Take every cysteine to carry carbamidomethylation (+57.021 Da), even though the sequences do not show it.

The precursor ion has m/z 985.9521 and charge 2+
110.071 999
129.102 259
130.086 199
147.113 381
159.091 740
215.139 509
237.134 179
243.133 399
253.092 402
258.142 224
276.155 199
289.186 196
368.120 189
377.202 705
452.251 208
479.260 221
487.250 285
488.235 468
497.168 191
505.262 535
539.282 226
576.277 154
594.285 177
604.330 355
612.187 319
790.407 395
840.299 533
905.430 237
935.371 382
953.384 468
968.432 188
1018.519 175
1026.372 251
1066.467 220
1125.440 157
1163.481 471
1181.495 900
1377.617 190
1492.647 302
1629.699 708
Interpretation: ELVHDDEDIDWVQTEK
Confidence: 99%
Precursor mass error: -0.4 ppm; Intensity explained: 84%; Order taken from the database: E1-L2, D6-D8
Peak identities:
| m/z | ion |
|---|---|
| 147.113 | y1 |
| 276.155 | y2 |
| 377.202 | y3 |
| 505.262 | y4 |
| 604.330 | y5 |
| 790.407 | y6 |
| 905.430 | y7 |
| 1018.519 | y8 |
| 1377.617 | y11 |
| 1492.647 | y12 |
| 1629.699 | y13 |
| 243.133 | b2 |
| 479.260 | b4 |
| 594.285 | b5 |
| 953.384 | b8 |
| 1066.467 | b9 |
| 1181.495 | b10 |
| 129.102 | y1-H2O |
| 130.086 | y1-NH3 |
| 258.142 | y2-H2O |
| 487.250 | y4-H2O |
| 488.235 | y4-NH3 |
| 576.277 | b5-H2O |
| 935.371 | b8-H2O |
| 1163.481 | b10-H2O |
| 215.139 | a2 |
| 237.134 | int(VH) |
| 253.092 | int(HD) |
| 368.120 | int(HDD) |
| 110.071 | imm. H |
| 159.091 | imm. W |

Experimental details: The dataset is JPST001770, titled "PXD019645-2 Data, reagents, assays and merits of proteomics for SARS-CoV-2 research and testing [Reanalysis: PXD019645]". Proteins were digested with trypsin. MS instrument: Orbitrap Fusion Lumos.